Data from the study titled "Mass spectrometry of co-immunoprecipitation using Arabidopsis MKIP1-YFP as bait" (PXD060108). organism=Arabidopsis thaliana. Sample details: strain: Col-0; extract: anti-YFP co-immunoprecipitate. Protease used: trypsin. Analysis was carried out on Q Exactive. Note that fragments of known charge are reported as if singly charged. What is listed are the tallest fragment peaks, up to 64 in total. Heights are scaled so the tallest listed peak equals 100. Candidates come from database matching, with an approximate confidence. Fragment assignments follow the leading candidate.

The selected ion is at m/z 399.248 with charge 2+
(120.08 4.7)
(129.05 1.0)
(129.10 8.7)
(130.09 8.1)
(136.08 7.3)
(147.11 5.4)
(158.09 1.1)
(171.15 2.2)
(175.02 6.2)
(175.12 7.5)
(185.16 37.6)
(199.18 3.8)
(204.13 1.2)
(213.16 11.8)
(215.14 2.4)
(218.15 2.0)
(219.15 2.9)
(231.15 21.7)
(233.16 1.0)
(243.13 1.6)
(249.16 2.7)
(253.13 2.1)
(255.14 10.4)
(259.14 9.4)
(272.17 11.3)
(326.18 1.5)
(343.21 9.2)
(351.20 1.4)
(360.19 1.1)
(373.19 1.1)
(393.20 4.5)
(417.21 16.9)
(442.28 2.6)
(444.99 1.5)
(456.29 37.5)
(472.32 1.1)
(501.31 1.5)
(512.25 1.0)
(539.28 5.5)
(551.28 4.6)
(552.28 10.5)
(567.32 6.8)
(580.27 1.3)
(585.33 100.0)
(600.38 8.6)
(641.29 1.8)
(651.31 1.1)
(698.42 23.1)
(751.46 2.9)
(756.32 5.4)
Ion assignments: {"y5": 585.33, "a2": 185.16, "y4": 456.29, "y6": 698.42, "b2": 213.16, "y2": 272.17, "y2-NH3": 255.14, "y3": 343.21, "y1": 175.12, "y5-H2O": 567.32, "int(LE-CO)": 215.14, "int(LE)": 243.13, "y3-NH3": 326.18, "y1-NH3": 158.09}
Rank 1: VLELAPR
How sure: 0.99
Runners-up: none
Modified residues: none; Molecular formula: C36H64N10O10; Matched intensity: 61%; Bond coverage: 6 of 6; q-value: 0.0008; Order not fixed by the main ion series: none